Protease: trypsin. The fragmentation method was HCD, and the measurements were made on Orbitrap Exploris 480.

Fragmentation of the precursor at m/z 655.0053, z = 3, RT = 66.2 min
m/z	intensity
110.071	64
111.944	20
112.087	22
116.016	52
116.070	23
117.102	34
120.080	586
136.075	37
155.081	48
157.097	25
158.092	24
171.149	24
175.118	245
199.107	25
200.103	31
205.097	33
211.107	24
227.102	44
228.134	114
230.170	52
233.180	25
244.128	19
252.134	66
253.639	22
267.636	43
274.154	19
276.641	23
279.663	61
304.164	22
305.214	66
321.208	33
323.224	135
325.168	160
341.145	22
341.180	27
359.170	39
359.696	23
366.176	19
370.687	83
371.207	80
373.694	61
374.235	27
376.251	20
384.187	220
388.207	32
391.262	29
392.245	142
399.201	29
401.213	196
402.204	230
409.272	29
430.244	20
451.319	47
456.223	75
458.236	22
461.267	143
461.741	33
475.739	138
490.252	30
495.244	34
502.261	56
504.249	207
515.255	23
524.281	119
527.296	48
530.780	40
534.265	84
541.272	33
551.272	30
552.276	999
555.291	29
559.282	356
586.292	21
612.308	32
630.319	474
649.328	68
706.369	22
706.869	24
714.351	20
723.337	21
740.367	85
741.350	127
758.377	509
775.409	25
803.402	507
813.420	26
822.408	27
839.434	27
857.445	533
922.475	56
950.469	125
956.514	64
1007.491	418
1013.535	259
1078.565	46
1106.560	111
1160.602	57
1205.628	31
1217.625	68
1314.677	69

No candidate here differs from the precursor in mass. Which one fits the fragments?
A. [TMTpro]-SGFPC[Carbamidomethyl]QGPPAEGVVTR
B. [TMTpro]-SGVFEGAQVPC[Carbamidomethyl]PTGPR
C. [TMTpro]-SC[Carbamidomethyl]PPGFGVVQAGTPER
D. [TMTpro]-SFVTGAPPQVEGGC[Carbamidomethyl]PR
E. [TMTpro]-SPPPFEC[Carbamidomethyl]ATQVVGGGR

It is C, [TMTpro]-SC[Carbamidomethyl]PPGFGVVQAGTPER. Matched fragment ions of the b and y series: 2 for A, 4 for B, 22 for C, 2 for D and 2 for E.

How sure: high, 99%
Peak identities: 112.087: immonium R-NH3, 120.080: immonium F, 155.081: int. PG, 157.097: int. GV, 158.092: y1-NH3, 175.118: y1, 199.107: int. TP, 200.103: int. QA, 205.097: int. GF, 227.102: int. PE, 228.134: int. VQ, 252.134: int. PPG, 304.164: y2, 305.214: tag ion, 359.170: int. PGFG, 370.687: y7-H2O++, 384.187: y3-NH3, 392.245: b1, 399.201: int. PPGF, 401.213: y3, 456.223: int. PPGFG, 458.236: int. PGFGV, 502.261: y4, 524.281: a2, 534.265: b2-H2O, 541.272: y5-H2O, 552.276: b2, 555.291: int. PPGFGV, 559.282: y5, 612.308: y6-H2O, 630.319: y6, 649.328: b3, 706.369: y14++, 706.869: y14++ 13C, 740.367: y7-H2O, 741.350: y7-NH3, 758.377: y7, 775.409: a5, 803.402: b5, 839.434: y8-H2O, 857.445: y8, 922.475: a6, 950.469: b6, 956.514: y9, 1007.491: b7, 1013.535: y10, 1078.565: a8, 1106.560: b8, 1160.602: y11, 1205.628: b9, 1217.625: y12, 1314.677: y13